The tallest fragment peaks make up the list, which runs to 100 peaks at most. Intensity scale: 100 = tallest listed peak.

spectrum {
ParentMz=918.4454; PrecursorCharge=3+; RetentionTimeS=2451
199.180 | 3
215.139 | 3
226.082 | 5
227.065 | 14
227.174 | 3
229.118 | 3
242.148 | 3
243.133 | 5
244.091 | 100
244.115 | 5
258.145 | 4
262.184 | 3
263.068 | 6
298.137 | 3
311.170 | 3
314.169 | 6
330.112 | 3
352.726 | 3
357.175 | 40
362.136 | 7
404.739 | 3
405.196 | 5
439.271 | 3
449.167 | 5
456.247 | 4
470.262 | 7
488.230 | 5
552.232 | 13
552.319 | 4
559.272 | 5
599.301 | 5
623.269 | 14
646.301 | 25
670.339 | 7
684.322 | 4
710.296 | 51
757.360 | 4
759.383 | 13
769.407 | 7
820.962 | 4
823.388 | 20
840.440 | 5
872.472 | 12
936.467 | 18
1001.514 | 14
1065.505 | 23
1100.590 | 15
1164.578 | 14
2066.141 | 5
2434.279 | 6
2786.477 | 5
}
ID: DQIIEAVAAMSVM[Oxidation]DVVELISAM[Oxidation]EEK
ID confidence: uncertain, 55%
Not ruled out: DQIIEAVAAM[Oxidation]SVMDVVELISAM[Oxidation]EEK (uncertain, 40%)
Too few site-determining ions to place the modification firmly.
Precursor neutral mass: 2752.314 Da
Fragment assignments (top candidate): 405.196 [y3] | 552.232 [y4] | 623.269 [y5] | 710.296 [y6] | 823.388 [y7] | 936.467 [y8] | 1065.505 [y9] | 1164.578 [y10] | 244.091 [b2] | 357.175 [b3] | 470.262 [b4] | 599.301 [b5] | 670.339 [b6] | 769.407 [b7] | 840.440 [b8] | 258.145 [y2-H2O] | 488.230 [y4-CH4SO] | 559.272 [y5-CH4SO] | 646.301 [y6-CH4SO] | 759.383 [y7-CH4SO] | 872.472 [y8-CH4SO] | 1001.514 [y9-CH4SO] | 226.082 [b2-H2O] | 227.065 [b2-NH3] | 199.180 [int. II-CO] | 215.139 [int. IE-CO] | 227.174 [int. II] | 229.118 [int. VE] | 242.148 [int. QI] | 243.133 [int. IE] | 263.068 [int. M[Oxidation]D] | 314.169 [int. IEA] | 362.136 [int. VM[Oxidation]D] | 449.167 [int. SVM[Oxidation]D]

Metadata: The proteins were cleaved with trypsin. Fragmentation technique: HCD.